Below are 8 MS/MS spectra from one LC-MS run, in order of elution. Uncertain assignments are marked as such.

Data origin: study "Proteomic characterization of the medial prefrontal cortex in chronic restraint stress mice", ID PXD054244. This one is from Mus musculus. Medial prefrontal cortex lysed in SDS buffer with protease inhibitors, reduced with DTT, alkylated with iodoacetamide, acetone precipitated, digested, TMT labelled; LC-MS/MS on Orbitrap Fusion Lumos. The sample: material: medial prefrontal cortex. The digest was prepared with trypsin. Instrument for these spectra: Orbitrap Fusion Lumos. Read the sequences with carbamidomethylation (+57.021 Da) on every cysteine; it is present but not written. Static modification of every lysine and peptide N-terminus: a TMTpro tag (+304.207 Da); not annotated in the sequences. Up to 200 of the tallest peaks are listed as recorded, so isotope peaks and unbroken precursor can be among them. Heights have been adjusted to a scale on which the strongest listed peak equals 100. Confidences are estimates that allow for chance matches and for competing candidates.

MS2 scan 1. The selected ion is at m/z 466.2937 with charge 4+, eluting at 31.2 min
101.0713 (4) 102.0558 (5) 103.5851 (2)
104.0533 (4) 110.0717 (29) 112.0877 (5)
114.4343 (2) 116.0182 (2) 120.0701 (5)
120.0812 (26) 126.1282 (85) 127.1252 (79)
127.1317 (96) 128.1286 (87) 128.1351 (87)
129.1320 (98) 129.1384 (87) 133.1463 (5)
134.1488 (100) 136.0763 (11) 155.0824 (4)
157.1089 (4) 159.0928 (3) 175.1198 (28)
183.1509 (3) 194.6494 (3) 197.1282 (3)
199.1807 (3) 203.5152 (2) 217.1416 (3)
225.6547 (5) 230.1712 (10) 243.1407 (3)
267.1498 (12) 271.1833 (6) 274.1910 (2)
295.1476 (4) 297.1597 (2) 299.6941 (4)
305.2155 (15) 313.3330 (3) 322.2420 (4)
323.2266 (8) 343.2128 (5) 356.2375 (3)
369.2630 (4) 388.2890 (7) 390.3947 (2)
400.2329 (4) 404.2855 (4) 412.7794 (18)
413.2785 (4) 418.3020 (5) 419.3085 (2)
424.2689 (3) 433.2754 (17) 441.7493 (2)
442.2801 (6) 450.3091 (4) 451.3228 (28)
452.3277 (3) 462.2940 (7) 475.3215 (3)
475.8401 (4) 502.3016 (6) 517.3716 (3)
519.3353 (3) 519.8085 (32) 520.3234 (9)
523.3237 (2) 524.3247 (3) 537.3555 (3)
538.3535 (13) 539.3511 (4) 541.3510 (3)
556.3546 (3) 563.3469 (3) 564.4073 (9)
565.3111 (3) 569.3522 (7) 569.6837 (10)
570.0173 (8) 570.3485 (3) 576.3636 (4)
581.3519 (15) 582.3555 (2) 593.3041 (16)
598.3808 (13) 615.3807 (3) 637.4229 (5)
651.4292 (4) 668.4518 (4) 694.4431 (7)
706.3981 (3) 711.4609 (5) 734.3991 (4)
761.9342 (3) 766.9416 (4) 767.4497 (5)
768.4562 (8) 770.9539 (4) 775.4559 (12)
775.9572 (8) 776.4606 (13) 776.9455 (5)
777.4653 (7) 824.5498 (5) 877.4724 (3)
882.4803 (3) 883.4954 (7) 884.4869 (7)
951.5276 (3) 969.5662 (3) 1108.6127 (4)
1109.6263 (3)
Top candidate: KGEDILGPLRR, 95%
Precursor error: +3.3 ppm
Share of listed intensity explained: 65%
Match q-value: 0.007
Neutral mass: 1861.146 Da
Fragment assignments:
reporter: 134.1488
reporter: 129.1320
reporter: 127.1317
reporter: 128.1351
reporter: 128.1286
reporter: 129.1384
reporter: 126.1282
reporter: 127.1252
b4++: 519.8085
y1: 175.1198
y7++: 412.7794
y5-NH3: 581.3519
intact tag: 305.2155
y5: 598.3808
y6-NH3: 694.4431
b3++: 462.2940
y4++: 271.1833
immonium R-NH3: 112.0877
y7: 824.5498
immonium E: 102.0558
y6: 711.4609
reporter: 133.1463
y5++: 299.6941
b1++: 369.2630
y1-H2O: 157.1089
y10-NH3: 1108.6127
y7++ isotope: 413.2785
internal GPLR: 424.2689
y6++: 356.2375
b10+++: 563.3469
y5-NH3 isotope: 582.3555

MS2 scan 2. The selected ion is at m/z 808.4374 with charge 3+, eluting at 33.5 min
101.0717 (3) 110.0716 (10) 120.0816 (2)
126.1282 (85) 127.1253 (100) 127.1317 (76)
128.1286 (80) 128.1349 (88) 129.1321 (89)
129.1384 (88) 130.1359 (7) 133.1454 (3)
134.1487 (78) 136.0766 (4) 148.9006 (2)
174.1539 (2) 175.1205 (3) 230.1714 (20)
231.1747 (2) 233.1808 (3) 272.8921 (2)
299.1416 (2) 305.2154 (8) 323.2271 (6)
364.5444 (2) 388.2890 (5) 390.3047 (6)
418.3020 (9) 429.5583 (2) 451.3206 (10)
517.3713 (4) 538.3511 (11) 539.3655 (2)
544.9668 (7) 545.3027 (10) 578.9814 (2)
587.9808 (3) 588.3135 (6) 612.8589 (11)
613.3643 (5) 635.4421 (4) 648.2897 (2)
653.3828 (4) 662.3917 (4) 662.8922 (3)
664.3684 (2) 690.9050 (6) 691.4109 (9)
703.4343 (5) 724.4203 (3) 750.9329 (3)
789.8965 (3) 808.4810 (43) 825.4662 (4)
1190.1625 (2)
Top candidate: unassigned
Neutral mass: 2422.290 Da

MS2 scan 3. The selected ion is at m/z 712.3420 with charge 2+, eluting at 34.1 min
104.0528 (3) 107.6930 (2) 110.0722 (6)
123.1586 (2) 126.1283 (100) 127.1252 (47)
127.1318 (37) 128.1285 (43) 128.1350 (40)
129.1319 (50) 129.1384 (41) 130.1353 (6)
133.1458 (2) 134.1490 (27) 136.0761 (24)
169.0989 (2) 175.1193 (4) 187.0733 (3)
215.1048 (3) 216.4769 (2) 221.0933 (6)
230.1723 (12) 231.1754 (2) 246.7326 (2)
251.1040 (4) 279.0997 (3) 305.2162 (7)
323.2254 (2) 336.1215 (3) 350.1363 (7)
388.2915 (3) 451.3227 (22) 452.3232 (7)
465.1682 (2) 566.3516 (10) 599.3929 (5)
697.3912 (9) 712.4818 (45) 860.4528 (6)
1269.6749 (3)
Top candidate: unidentified
Neutral mass: 1422.669 Da

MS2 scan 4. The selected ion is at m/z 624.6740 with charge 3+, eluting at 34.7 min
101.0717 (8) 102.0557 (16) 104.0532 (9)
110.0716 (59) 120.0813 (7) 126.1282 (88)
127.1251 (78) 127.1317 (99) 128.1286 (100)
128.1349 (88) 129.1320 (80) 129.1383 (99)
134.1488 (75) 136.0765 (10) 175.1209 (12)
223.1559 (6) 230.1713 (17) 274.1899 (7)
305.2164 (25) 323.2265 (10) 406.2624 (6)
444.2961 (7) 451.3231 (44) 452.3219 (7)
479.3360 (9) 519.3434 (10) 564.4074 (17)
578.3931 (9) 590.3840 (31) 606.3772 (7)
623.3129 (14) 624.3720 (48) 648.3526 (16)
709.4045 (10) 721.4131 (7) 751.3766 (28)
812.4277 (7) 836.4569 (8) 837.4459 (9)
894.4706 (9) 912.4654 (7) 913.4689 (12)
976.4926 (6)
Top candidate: not identified
Neutral mass: 1871.000 Da

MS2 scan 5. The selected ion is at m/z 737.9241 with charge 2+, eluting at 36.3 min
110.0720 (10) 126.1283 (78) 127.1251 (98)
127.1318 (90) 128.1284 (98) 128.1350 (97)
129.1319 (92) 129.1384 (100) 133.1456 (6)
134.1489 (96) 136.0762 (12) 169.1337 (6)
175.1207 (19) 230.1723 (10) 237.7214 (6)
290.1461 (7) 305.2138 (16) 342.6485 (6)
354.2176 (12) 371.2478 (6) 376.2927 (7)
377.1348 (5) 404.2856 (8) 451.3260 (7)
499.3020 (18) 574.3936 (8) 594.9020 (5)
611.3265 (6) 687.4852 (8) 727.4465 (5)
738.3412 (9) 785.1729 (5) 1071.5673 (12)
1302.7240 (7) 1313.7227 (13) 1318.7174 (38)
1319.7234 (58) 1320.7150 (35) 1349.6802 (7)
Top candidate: VGLICEGAPVR, 85% or something unlisted, 15%
Precursor error: +2.6 ppm
Share of listed intensity explained: 76%
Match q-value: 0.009
Neutral mass: 1473.834 Da
Fragment assignments:
reporter: 129.1384
reporter: 128.1284
reporter: 127.1251
reporter: 128.1350
reporter: 134.1489
reporter: 129.1319
reporter: 127.1318
reporter: 126.1283
y1: 175.1207
y5: 499.3020
y10: 1071.5673
y3-NH3: 354.2176
b1: 404.2856
b4: 687.4852
b3: 574.3936
a1: 376.2927
reporter: 133.1456
y6-NH3: 611.3265
y3: 371.2478

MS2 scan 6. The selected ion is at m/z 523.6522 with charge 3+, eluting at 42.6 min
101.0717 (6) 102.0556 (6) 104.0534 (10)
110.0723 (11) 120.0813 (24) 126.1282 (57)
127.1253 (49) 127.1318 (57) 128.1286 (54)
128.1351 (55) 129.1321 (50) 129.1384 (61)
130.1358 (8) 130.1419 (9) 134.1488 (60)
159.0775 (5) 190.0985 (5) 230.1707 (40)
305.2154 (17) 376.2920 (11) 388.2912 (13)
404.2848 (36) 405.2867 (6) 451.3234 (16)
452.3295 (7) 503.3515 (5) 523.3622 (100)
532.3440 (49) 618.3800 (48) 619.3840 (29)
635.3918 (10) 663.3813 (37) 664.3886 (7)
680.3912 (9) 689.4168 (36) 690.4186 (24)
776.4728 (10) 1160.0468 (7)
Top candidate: VQMLIDNK, 90%
Precursor error: +6.0 ppm
Share of listed intensity explained: 66%
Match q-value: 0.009
Neutral mass: 1567.935 Da
Fragment assignments:
reporter: 129.1384
reporter: 134.1488
reporter: 126.1282
reporter: 127.1318
reporter: 128.1351
reporter: 128.1286
reporter: 129.1321
reporter: 127.1253
b2: 532.3440
b3: 663.3813
b1: 404.2848
intact tag: 305.2154
y1: 451.3234
a1: 376.2920
immonium M: 104.0534
a3: 635.3918
b4: 776.4728
reporter: 130.1419
y3: 680.3912
reporter: 130.1358
b3 isotope: 664.3886
y1 isotope: 452.3295
b1 isotope: 405.2867
immonium Q: 101.0717

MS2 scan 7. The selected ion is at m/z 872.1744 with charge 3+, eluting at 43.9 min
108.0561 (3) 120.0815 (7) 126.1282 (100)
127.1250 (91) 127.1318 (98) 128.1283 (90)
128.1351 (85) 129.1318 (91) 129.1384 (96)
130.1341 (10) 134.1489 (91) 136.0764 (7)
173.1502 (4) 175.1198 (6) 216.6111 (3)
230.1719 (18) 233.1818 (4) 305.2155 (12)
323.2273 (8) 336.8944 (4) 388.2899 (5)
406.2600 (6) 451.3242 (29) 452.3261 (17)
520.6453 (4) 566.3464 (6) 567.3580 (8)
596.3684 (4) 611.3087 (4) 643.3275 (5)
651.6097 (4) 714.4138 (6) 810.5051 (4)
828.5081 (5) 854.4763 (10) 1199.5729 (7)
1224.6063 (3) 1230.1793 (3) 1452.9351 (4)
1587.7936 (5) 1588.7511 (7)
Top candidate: no peptide assigned
Neutral mass: 2613.501 Da

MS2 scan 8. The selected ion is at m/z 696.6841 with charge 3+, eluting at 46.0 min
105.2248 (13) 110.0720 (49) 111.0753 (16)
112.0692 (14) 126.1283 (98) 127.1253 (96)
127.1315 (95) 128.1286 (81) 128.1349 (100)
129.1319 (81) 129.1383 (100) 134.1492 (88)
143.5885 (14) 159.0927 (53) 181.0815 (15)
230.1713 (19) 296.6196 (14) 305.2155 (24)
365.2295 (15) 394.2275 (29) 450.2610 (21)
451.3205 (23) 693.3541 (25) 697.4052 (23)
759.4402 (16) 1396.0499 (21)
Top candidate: no reliable match
Neutral mass: 2087.030 Da